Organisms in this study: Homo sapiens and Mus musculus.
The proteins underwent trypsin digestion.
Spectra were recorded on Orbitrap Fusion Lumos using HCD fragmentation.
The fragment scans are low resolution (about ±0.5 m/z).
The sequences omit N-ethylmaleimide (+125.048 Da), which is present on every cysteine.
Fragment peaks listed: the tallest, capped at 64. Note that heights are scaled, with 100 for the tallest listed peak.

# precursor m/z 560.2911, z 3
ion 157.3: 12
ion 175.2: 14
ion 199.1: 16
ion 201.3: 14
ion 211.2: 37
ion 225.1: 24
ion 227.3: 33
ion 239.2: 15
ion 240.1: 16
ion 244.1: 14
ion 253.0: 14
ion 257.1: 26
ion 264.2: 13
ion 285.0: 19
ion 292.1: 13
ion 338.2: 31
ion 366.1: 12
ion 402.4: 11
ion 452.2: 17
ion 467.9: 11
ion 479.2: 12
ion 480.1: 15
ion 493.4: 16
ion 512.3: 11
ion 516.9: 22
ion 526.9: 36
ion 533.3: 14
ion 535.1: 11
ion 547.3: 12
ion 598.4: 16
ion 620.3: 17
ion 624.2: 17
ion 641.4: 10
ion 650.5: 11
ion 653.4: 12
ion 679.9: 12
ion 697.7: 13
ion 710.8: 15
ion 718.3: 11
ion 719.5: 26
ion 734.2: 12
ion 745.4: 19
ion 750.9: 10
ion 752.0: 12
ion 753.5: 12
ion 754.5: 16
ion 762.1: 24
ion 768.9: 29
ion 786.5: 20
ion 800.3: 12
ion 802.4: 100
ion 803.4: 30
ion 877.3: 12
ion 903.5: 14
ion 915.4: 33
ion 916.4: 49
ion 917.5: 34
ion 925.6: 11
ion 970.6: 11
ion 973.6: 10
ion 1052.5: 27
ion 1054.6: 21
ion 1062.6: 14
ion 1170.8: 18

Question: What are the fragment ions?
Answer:
175.2 y_1
257.1 a_2 or b_4^2
338.2 y_2
467.9 b_8^2
512.3 b_4
526.9 y_8^2
598.4 y_4
697.7 y_11^2
745.4 y_5
802.4 y_6
803.4 y_6 isotope
915.4 y_7
916.4 b_8-H2O
917.5 b_8-H2O isotope
1052.5 y_8

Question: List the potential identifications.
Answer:
#1 (ac)-IENIDHLGFFIYR (probable, 85%)

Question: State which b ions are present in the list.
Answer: b4 and b8.

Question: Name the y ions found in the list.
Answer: y1, y2, y4, y5, y6, y7, y8 and y11.

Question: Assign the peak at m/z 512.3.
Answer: Identity of m/z 512.3: b_4 - the first 4 residues (IENI), charge 1+.

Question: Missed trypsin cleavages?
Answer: No.